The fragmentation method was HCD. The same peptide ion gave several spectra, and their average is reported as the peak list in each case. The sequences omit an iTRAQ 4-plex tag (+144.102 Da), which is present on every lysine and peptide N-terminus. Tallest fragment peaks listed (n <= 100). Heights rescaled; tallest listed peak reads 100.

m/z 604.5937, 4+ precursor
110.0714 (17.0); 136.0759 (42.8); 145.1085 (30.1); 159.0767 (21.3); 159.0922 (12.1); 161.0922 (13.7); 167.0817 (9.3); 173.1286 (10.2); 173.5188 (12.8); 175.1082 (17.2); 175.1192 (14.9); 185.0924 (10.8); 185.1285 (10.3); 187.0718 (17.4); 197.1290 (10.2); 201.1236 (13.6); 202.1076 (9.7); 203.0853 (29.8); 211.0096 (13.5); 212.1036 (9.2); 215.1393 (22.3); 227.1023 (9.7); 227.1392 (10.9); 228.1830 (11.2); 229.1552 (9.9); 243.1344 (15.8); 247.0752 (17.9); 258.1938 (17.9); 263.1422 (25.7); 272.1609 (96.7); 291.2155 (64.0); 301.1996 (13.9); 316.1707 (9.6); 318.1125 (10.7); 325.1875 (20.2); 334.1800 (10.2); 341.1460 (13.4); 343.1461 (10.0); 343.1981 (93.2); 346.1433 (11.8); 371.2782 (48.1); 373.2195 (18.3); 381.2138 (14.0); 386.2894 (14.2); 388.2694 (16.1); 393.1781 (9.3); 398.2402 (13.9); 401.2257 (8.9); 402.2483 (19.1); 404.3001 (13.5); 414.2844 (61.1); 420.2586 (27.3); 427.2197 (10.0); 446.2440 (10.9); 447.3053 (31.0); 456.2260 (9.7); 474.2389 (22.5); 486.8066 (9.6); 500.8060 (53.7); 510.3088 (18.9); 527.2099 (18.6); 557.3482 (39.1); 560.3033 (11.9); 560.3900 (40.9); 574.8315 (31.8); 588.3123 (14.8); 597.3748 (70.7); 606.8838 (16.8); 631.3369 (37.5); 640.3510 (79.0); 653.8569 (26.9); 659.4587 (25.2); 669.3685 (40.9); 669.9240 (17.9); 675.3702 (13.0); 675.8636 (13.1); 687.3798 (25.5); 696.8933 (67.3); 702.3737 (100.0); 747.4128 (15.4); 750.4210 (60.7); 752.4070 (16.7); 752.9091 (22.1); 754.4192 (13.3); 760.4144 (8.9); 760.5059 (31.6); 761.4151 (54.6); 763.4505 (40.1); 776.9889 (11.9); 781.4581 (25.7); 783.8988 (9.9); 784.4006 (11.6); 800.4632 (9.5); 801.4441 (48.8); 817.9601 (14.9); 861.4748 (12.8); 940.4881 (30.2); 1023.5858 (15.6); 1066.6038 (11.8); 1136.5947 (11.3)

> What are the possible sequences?
LLPEPSIEIMEKNNVEK 99%

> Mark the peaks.
tag ion at 145.11 | b1 at 258.19 | y1 at 291.22 | b2 at 371.28 | y2-H2O at 402.25 | y2 at 420.26 | int EPSI at 427.22 | y6^2 at 510.31 | y7^2 at 574.83 | b4 at 597.37 | y8^2 at 640.35 | y9^2 at 696.89 | y5 at 747.41 | y10-H2O^2 at 752.41 | y10-H2O^2+i at 752.91 | y10^2 at 761.42 | b6-H2O at 763.45 | b6 at 781.46 | y11^2 at 817.96 | y12^2 at 861.47 | b8 at 1023.59